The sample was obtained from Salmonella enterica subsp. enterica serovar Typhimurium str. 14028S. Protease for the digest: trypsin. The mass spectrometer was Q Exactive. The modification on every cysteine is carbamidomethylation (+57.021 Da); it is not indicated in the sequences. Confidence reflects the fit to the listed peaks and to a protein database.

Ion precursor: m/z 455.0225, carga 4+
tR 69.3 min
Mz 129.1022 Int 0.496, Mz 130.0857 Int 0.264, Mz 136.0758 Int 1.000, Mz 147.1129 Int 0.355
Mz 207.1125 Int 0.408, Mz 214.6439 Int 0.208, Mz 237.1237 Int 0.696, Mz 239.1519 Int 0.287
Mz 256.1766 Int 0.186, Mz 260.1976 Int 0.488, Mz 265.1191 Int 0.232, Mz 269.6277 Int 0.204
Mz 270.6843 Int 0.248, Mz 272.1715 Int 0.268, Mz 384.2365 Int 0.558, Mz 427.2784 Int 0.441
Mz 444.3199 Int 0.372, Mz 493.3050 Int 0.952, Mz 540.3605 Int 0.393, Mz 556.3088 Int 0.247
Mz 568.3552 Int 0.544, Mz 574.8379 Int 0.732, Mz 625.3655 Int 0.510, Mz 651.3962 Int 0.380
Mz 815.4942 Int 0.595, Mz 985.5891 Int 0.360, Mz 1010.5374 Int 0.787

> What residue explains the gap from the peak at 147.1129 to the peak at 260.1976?
Observed 113.0847, residue mass 113.0841, matched to leucine or isoleucine (L/I).

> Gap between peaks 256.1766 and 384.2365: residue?
The separation is 128.0599, consistent with glutamine (Q) at residue mass 128.0586.

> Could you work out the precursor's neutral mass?
1816.061 Da, where the mass equals 4 times (m/z − 1.00728).

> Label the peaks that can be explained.
136.0758 (immonium Y) | 493.3050 (y(9)++) | 574.8379 (y(10)++) | 237.1237 (int(TY-CO)) | 815.4942 (y(7)) | 384.2365 (b(3)) | 568.3552 (b(5)) | 625.3655 (y(11)++) | 129.1022 (y(1)-H2O) | 260.1976 (y(2)) | 540.3605 (a(5)) | 651.3962 (b(6)-H2O) | 444.3199 (y(4)) | 147.1129 (y(1)) | 239.1519 (b(2)-NH3) | 130.0857 (y(1)-NH3) | 265.1191 (int(TY)) | 256.1766 (b(2))

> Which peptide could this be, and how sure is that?
VRQALTYAVNKEAIIK
Confidence: near certain

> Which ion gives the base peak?
The ion immonium Y accounts for m/z 136.0758: the immonium ion of tyrosine.

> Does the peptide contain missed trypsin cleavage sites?
2, C-terminal to R2 and K11.

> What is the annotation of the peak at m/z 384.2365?
The ion at m/z 384.2365 is b(3), corresponding to the first 3 residues (VRQ), charge 1+.